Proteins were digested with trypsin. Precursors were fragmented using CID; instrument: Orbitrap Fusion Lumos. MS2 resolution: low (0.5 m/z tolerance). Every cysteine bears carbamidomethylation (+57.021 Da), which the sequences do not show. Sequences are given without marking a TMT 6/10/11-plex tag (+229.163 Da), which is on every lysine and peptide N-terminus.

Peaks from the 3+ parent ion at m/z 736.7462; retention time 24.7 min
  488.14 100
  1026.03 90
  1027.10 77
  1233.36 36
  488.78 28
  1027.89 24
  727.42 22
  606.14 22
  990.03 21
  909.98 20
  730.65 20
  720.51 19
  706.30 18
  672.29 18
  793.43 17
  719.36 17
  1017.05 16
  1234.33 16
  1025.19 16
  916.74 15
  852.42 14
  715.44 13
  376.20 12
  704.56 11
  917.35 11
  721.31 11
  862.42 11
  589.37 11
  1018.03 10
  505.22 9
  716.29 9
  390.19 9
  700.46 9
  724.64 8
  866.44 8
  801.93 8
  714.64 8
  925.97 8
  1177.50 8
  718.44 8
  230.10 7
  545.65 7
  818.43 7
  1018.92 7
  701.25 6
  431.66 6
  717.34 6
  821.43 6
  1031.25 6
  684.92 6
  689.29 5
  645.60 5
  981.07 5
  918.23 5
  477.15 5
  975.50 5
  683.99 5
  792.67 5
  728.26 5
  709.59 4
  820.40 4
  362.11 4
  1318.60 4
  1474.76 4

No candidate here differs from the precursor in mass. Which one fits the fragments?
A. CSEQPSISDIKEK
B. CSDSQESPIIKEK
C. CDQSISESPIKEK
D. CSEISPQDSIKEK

Answer: A
b and y ions that find a matching peak: 23 for A, 14 for B, 12 for C and 19 for D.

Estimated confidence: firm
Peak annotations: a(1) 362.11 | y(1) 376.20 | b(1) 390.19 | y(3)^2 431.66 | b(2) 477.15 | y(4)^2 or y(2)-NH3 488.14 | y(2) 505.22 | y(5)^2 545.65 | y(6)^2 589.37 | b(3) 606.14 | y(8)^2 689.29 | a(4) 706.30 | p-H2O^3 730.65 | y(10)^2 801.93 | b(11)^2 852.42 | y(3) 862.42 | y(11)^2 866.44 | y(12)^2 909.98 | b(12)^2 916.74 | y(4) 975.50 | b(7) 1031.25 | y(6) 1177.50 | b(9) 1233.36 | b(9) isotope 1234.33 | y(9) 1474.76